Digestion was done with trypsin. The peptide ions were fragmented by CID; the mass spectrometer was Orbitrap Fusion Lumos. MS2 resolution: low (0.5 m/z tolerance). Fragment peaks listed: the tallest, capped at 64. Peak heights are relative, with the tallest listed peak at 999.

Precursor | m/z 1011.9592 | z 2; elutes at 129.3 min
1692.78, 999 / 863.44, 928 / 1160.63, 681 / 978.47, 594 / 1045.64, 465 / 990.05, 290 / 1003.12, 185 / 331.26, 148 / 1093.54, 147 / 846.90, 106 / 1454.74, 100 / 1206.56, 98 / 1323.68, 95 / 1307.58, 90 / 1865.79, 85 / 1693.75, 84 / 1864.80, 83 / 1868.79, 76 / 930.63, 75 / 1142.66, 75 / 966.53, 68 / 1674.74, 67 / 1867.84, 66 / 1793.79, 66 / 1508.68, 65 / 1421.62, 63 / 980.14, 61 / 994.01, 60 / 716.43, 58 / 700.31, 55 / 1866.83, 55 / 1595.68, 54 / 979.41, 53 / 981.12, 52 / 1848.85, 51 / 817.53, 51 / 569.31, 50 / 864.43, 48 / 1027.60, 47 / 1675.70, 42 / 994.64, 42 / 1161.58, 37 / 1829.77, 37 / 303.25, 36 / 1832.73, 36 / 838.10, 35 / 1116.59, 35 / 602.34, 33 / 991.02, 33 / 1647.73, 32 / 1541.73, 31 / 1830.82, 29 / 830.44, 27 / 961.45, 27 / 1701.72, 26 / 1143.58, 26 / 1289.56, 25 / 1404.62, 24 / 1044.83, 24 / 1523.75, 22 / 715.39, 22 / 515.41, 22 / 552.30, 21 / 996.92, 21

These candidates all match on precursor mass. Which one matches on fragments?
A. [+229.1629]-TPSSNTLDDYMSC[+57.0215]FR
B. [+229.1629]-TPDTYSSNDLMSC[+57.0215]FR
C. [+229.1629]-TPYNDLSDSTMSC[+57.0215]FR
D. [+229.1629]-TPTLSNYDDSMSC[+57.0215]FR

A, i.e. [+229.1629]-TPSSNTLDDYMSC[+57.0215]FR. The b and y ions that match come to 25 for A, 12 for B, 14 for C and 11 for D.

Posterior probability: 99%
Peaks accounted for:
ion	m/z
y4	569.31
y5	700.31
y6	863.44
y7	978.47
y8	1093.54
y9	1206.56
y10	1307.58
y11	1421.62
y12	1508.68
y13	1595.68
y14	1692.78
y14^2	846.90
b1	331.26
b3	515.41
b4	602.34
b5	716.43
b6	817.53
b7	930.63
b8	1045.64
b9	1160.63
b10	1323.68
b11	1454.74
b12	1541.73
b13	1701.72
b14	1848.85
y4-NH3	552.30
y7-NH3	961.45
y10-H2O	1289.56
y11-NH3	1404.62
y14-H2O	1674.74
b8-H2O	1027.60
b9-H2O	1142.66
b12-H2O	1523.75
a1	303.25
precursor-H2O^2	1003.12
y6 isotope	864.43
y7 isotope	979.41
b9 isotope	1161.58
y14 isotope	1693.75